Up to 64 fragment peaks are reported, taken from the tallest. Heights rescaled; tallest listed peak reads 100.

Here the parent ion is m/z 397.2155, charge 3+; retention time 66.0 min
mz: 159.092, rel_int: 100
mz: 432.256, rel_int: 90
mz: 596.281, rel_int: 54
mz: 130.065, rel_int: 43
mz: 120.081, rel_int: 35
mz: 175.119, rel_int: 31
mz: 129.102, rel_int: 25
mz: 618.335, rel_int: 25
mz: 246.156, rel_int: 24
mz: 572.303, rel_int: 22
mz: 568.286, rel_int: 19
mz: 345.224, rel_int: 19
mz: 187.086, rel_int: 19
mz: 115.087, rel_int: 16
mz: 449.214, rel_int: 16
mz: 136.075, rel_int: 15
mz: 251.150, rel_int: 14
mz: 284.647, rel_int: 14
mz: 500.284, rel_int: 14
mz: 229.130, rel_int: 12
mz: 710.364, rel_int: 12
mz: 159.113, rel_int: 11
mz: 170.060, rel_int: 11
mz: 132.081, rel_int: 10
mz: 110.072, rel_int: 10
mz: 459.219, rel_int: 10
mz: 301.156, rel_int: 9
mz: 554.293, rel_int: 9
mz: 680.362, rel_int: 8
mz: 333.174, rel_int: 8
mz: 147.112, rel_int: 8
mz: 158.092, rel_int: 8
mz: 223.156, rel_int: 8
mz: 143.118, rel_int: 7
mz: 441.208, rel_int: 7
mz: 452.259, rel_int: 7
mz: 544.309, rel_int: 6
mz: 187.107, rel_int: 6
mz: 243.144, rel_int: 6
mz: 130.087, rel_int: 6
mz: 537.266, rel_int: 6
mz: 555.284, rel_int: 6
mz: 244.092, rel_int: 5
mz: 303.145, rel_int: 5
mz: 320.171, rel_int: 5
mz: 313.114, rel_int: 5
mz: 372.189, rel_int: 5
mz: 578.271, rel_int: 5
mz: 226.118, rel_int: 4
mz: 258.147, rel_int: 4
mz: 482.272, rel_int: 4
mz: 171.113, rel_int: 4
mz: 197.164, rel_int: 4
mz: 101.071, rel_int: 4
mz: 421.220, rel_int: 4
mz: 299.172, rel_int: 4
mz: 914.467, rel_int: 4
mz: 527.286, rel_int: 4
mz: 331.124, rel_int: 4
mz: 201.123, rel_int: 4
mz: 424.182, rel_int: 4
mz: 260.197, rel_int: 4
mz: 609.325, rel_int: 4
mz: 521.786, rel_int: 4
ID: KNESLWSVAR (confidence 0.99)
Modifications: none; Molecular formula: C52H84N16O16; Theoretical neutral mass: 1188.6251 Da; Error: -0.4 ppm; Explained intensity: 49%; Bond coverage: 8 of 9; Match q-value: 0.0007; Protein match: Glycerol-3-phosphate acyltransferase 1, mitochondrial (Gpam, Q61586); Residues: 374-383; Taxon: Mus musculus; Observed mass: 1188.625 Da
Peak identities:
mz: 159.092, rel_int: 100, label: imm W
mz: 432.256, rel_int: 90, label: y4
mz: 596.281, rel_int: 54, label: ?
mz: 130.065, rel_int: 43, label: ?
mz: 120.081, rel_int: 35, label: ?
mz: 175.119, rel_int: 31, label: y1
mz: 129.102, rel_int: 25, label: ?
mz: 618.335, rel_int: 25, label: y5
mz: 246.156, rel_int: 24, label: y2
mz: 572.303, rel_int: 22, label: b5
mz: 568.286, rel_int: 19, label: ?
mz: 345.224, rel_int: 19, label: y3
mz: 187.086, rel_int: 19, label: ?
mz: 115.087, rel_int: 16, label: ?
mz: 449.214, rel_int: 16, label: ?
mz: 136.075, rel_int: 15, label: ?
mz: 251.150, rel_int: 14, label: ?
mz: 284.647, rel_int: 14, label: ?
mz: 500.284, rel_int: 14, label: ?
mz: 229.130, rel_int: 12, label: y2-NH3
mz: 710.364, rel_int: 12, label: ?
mz: 159.113, rel_int: 11, label: internal-SV-CO
mz: 170.060, rel_int: 11, label: ?
mz: 132.081, rel_int: 10, label: ?
mz: 110.072, rel_int: 10, label: ?
mz: 459.219, rel_int: 10, label: b4
mz: 301.156, rel_int: 9, label: y5-NH3(2+)
mz: 554.293, rel_int: 9, label: b5-H2O
mz: 680.362, rel_int: 8, label: ?
mz: 333.174, rel_int: 8, label: ?
mz: 147.112, rel_int: 8, label: ?
mz: 158.092, rel_int: 8, label: y1-NH3
mz: 223.156, rel_int: 8, label: ?
mz: 143.118, rel_int: 7, label: internal-VA-CO
mz: 441.208, rel_int: 7, label: b4-H2O
mz: 452.259, rel_int: 7, label: ?
mz: 544.309, rel_int: 6, label: a5
mz: 187.107, rel_int: 6, label: internal-SV
mz: 243.144, rel_int: 6, label: b2
mz: 130.087, rel_int: 6, label: ?
mz: 537.266, rel_int: 6, label: ?
mz: 555.284, rel_int: 6, label: ?
mz: 244.092, rel_int: 5, label: internal-NE
mz: 303.145, rel_int: 5, label: ?
mz: 320.171, rel_int: 5, label: ?
mz: 313.114, rel_int: 5, label: internal-NES-H2O
mz: 372.189, rel_int: 5, label: b3
mz: 578.271, rel_int: 5, label: ?
mz: 226.118, rel_int: 4, label: b2-NH3
mz: 258.147, rel_int: 4, label: ?
mz: 482.272, rel_int: 4, label: ?
mz: 171.113, rel_int: 4, label: internal-VA
mz: 197.164, rel_int: 4, label: ?
mz: 101.071, rel_int: 4, label: ?
mz: 421.220, rel_int: 4, label: ?
mz: 299.172, rel_int: 4, label: ?
mz: 914.467, rel_int: 4, label: ?
mz: 527.286, rel_int: 4, label: ?
mz: 331.124, rel_int: 4, label: internal-NES
mz: 201.123, rel_int: 4, label: internal-SL
mz: 424.182, rel_int: 4, label: ?
mz: 260.197, rel_int: 4, label: ?
mz: 609.325, rel_int: 4, label: ?
mz: 521.786, rel_int: 4, label: ?

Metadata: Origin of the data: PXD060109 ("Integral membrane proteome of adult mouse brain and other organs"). The sample analysed here came from Mus musculus. The proteins were cleaved with trypsin.